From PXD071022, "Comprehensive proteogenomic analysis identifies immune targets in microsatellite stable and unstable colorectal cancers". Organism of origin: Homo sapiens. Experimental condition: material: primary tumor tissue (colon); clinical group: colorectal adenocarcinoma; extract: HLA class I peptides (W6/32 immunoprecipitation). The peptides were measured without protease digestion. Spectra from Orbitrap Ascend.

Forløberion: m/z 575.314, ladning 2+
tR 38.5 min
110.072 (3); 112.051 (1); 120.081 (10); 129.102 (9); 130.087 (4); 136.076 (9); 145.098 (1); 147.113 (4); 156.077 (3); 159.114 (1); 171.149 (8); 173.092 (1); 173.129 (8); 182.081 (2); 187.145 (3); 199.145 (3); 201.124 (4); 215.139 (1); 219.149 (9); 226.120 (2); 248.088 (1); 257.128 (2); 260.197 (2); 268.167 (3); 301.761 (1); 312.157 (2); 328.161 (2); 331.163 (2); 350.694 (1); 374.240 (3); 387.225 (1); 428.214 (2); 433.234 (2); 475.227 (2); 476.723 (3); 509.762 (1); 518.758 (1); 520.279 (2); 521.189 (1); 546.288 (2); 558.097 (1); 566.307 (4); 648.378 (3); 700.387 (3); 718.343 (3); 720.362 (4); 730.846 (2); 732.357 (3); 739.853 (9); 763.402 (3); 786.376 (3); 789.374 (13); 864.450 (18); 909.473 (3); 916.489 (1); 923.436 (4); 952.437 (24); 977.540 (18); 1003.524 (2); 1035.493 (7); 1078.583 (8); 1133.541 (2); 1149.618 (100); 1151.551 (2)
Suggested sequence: ATITDKEMLK
Probability: 99%
PTMs: none
Calculated mass: 1148.6111 Da
Matched intensity: 50%
Bond coverage: 8 of 9
Protein: Ankyrin repeat domain-containing protein 17 (ANKRD17, O75179)
Protein positions: 1423-1432
Neutral mass: 1148.613 Da
Residues whose order the peaks leave open: E7-M8
Identified fragments:
147.11	y1 +K
260.20	y2 +L
520.28	y4 +EM
648.38	y5 +K
763.40	y6 +D
864.45	y7 +T
977.54	y8 +I
1078.58	y9 +T
173.09	b2 +AT
387.23	b4 +IT
1003.52	b9
129.10	y1-18
130.09	y1-17
268.17	b3-18
145.10	a2
566.31	precursor-18(2+)
1149.62	precursor
Probable co-eluting peptide: VVYGGEGDNLK (2+), giving b2 199.15, y3 374.24, y5 546.29, y7 732.36, y8 789.37, y9 952.44